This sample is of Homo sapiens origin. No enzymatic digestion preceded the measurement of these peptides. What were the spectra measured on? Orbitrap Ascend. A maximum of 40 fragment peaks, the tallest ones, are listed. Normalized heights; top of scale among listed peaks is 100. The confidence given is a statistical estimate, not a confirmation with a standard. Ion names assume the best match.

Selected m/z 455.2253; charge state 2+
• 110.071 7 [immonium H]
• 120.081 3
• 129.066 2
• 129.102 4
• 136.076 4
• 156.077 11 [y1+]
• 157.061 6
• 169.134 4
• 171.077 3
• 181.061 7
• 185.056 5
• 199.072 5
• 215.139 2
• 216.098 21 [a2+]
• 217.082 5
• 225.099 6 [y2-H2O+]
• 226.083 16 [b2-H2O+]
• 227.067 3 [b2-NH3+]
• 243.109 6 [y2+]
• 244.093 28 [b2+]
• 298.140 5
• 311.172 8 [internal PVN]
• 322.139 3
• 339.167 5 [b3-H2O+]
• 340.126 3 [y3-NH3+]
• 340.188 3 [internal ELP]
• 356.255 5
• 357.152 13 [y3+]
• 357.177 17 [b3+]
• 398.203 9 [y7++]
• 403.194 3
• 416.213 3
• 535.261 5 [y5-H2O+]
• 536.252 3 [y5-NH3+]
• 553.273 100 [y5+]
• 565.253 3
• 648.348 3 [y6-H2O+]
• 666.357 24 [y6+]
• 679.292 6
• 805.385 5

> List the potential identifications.
NELPVNSH
How sure: 99%

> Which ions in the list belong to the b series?
b2 and b3.

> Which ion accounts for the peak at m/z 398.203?
You are looking at y7++ at m/z 398.203, which corresponds to the last 7 residues (ELPVNSH), charge 2+.

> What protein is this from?
Ataxin-7 (ATXN7, O15265), residues 812 to 819.

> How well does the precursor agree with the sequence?
Calculated m/z: 455.2249; error: +0.9 ppm.